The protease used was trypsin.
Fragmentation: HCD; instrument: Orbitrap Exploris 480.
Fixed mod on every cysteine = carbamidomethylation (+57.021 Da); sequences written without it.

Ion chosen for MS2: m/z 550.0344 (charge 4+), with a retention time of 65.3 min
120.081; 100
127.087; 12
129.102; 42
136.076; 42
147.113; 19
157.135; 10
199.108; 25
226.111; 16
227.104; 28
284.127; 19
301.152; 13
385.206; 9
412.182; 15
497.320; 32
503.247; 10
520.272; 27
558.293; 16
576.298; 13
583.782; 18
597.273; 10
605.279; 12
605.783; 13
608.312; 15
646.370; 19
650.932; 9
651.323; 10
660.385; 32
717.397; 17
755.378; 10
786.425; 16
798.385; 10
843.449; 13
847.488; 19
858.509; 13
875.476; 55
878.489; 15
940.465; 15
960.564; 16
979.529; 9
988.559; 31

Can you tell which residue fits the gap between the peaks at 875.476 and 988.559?
The difference is 113.083, which corresponds to leucine or isoleucine (L/I), residue mass 113.084.

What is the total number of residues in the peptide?
19 residues long.

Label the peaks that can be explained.
| m/z | ion |
|---|---|
| 120.08 | F immonium |
| 875.48 | b8 |
| 129.10 | y1-H2O |
| 136.08 | Y immonium |
| 988.56 | b9 |
| 227.10 | internal-PE |
| 520.27 | y4 |
| 199.11 | internal-PE-CO |
| 646.37 | b5 |
| 284.13 | internal-PEG |
| 147.11 | y1 |
| 717.40 | b6 |
| 786.43 | b7-H2O |
| 960.56 | a9 |
| 412.18 | internal-PEGQ |
| 940.47 | b17++ |
| 605.78 | y10++ isotope |
| 605.28 | y10++ |
| 503.25 | y4-NH3 |
| 798.39 | y6 |
| 651.32 | y5 |

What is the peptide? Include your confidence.
1. YRVLNASAIPEGQFMDSK[+43.0058]K (high)

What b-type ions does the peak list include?
b5, b6, b8, b9 and b17.